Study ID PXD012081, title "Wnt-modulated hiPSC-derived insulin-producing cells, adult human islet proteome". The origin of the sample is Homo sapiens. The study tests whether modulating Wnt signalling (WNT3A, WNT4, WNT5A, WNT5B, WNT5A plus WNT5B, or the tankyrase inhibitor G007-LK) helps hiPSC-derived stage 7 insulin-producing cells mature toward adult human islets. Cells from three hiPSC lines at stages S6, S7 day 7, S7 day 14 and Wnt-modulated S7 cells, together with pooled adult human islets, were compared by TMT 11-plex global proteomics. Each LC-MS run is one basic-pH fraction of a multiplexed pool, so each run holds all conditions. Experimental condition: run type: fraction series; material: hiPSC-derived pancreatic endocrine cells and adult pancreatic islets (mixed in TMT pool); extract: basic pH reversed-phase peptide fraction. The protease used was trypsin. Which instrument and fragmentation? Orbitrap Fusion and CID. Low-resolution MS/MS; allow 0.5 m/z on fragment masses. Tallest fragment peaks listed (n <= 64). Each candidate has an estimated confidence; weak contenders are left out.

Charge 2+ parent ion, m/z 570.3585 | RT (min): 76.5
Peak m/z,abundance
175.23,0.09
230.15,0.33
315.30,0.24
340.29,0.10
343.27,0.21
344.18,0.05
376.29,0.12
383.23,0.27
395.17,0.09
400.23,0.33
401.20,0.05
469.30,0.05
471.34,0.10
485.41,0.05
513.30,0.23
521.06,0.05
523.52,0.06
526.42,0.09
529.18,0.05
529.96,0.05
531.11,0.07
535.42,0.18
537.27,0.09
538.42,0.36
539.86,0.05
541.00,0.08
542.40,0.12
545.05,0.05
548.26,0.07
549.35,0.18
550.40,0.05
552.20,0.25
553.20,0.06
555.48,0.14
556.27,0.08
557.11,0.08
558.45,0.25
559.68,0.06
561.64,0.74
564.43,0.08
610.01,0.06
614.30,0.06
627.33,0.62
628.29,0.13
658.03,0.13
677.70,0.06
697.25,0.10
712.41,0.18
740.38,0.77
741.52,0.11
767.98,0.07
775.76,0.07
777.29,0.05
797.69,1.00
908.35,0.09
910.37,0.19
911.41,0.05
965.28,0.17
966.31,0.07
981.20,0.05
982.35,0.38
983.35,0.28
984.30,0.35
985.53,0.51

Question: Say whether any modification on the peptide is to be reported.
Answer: Yes (a TMT 6/10/11-plex tag on the N-terminus).

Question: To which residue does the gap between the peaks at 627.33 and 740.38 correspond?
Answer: A gap of 113.05 fits leucine or isoleucine (L/I), residue mass 113.08.

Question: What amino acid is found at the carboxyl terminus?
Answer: Arginine [R].

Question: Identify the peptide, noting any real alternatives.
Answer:
  (+229.16)-IGLNLPAGR (highly likely, 90%)
  (+229.16)-LGLNLPAGR (less likely, 10%)

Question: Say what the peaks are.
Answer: a1 = 315.30, b1 = 343.27, b2-NH3 or y4-NH3 = 383.23, y4 or b2 = 400.23, a3 = 485.41, y5 or b3 = 513.30, precursor-H2O^2 = 561.64, y6 = 627.33, y6 M+1 = 628.29, a5 = 712.41, y7 = 740.38, y7 M+1 = 741.52

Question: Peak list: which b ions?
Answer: b1.

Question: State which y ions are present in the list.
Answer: y6 and y7.